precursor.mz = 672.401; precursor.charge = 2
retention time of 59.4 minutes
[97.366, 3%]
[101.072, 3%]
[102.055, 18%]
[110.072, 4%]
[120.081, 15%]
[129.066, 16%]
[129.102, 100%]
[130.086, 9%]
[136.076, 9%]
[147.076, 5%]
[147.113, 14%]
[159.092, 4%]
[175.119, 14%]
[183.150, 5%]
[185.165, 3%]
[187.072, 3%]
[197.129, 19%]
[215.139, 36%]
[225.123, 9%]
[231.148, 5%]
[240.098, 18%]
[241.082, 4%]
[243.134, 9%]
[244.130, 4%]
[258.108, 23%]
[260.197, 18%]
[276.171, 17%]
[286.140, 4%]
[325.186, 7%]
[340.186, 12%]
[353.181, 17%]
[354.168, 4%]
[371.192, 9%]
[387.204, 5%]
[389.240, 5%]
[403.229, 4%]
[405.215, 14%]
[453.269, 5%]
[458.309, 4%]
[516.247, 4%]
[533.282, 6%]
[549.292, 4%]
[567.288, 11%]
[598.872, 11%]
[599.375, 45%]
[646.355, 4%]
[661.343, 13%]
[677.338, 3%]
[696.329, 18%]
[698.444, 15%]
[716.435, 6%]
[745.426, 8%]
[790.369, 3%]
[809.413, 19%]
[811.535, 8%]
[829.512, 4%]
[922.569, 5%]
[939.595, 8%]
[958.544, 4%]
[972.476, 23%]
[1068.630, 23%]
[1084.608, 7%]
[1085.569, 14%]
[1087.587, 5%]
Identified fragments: 101.072 -> imm Q | 102.055 -> imm E | 120.081 -> imm F | 129.102 -> y1-H2O | 130.086 -> y1-NH3 | 147.113 -> y1 | 260.197 -> y2 | 276.171 -> b2 | 340.186 -> PIE internal | 353.181 -> EQI-H2O internal | 371.192 -> EQI internal | 387.204 -> b3-H2O | 389.240 -> y3 | 405.215 -> b3 | 453.269 -> PIEI internal | 516.247 -> b4-NH3 | 533.282 -> b4 | 598.872 -> y10++ | 599.375 -> y5 | 646.355 -> b5 | 698.444 -> y6 | 745.426 -> b6 | 811.535 -> y7 | 922.569 -> y8-NH3 | 939.595 -> y8 | 1068.630 -> y9 | 1084.608 -> b9
Assignment: FKEQIVPIEIK (prob. 0.99)
Formula: C64H106N14O17
Calculated monoisotopic mass: 1342.7860 Da
Matched intensity: 54%
Bond coverage: 9 of 10
Protein match: Acetyl-CoA acetyltransferase (Pden_2663, A1B5F6)
Residues: 197-207
Protein's organism: Paracoccus denitrificans
Stretches of unproven order: P7-I8

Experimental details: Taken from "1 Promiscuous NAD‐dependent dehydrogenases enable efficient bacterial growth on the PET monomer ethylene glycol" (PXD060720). Material from Paracoccus denitrificans SD1 was analysed. Experimental condition: material: cells. The proteins were cleaved with trypsin. Recorded with HCD fragmentation (instrument: Orbitrap Exploris 480).